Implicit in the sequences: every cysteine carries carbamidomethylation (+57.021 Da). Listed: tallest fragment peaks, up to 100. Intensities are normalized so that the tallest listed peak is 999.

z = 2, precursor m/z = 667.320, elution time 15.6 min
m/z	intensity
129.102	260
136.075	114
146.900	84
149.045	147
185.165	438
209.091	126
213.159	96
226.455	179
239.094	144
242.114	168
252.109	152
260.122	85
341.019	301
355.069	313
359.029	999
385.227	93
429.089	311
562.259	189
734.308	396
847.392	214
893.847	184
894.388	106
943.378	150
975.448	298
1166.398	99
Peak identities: 562.259 -> y5; 734.308 -> y7; 847.392 -> y8; 975.448 -> y9; 260.122 -> b3; 242.114 -> b3-18
Top hit: TGTVQLGDTGDNR
Certainty: high, 90%
Chemical formula: C52H88N18O23 | Calculated monoisotopic mass: 1332.6270 Da | Matched intensity: 24% | Cleavages seen: 5 of 12 | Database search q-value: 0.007 | Order taken from the database: T1-T3, G7-D8, T9-R13

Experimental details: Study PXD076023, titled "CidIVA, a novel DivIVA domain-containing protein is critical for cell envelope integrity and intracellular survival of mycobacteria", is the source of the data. The sample: organism: Mycobacterium smegmatis; material: cell lysate immunoprecipitate; treatment: anti-FLAG pull-down; time: 12 h growth. The protease used was trypsin. Measured on orbitrap (HCD).